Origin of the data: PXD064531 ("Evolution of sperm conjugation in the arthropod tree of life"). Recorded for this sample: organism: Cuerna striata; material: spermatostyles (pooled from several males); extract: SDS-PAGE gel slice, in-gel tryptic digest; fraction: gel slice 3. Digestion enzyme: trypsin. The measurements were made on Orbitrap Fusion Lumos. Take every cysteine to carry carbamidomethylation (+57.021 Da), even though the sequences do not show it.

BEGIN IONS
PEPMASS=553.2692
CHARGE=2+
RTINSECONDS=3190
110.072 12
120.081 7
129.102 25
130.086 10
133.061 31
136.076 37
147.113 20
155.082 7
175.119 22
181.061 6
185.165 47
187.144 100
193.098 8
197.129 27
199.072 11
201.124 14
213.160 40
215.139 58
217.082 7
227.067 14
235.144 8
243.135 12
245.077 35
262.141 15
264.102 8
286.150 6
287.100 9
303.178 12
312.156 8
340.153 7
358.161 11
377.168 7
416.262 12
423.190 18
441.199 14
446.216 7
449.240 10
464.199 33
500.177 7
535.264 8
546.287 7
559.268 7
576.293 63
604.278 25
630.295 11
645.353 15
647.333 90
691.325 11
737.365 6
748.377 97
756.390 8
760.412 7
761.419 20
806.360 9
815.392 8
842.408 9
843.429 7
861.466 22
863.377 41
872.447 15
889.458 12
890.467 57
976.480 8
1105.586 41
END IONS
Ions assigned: [(175.119, "y1 +R"), (303.178, "y2 +Q"), (416.262, "y3 +I"), (576.293, "y4 +C"), (647.333, "y5 +A"), (748.377, "y6 +T"), (861.466, "y7 +L"), (245.077, "b2 +ED"), (358.161, "b3 +L"), (286.150, "y2-NH3"), (559.268, "y4-NH3"), (227.067, "b2-H2O"), (340.153, "b3-H2O"), (441.199, "b4-H2O"), (217.082, "a2")]
Peptide: EDLTACIQR [0.99]
Modified residues: only the fixed ones; Elemental formula: C44H76N14O17S; Cleavages seen: 7 of 8; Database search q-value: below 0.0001; Observed mass: 1104.524 Da